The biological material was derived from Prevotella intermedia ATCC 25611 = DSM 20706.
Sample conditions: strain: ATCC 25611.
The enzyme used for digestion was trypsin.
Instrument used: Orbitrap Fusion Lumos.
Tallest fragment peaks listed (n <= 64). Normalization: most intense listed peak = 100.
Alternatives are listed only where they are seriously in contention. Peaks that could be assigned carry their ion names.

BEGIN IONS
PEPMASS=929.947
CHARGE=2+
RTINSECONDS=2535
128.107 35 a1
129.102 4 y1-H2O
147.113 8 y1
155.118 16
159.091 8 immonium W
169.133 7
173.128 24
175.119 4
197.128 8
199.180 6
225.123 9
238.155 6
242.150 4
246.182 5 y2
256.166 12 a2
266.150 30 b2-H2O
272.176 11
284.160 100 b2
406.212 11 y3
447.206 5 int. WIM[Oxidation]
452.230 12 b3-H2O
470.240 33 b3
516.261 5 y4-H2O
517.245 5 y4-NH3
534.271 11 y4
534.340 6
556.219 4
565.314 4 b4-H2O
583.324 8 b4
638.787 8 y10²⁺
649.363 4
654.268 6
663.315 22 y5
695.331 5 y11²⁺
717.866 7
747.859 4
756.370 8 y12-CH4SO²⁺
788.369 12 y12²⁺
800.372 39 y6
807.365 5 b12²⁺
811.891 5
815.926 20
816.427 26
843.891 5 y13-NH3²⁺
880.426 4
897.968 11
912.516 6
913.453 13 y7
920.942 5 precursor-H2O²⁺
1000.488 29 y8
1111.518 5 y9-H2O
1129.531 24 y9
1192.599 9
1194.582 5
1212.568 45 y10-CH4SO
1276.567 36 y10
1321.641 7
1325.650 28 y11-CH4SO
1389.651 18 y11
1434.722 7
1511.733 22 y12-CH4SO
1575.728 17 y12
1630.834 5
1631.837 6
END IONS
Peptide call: [Acetyl]-LQWIM[Oxidation]ESIHEQC[Carbamidomethyl]VK
Confidence: 0.70
Precursor neutral mass: 1857.879 Da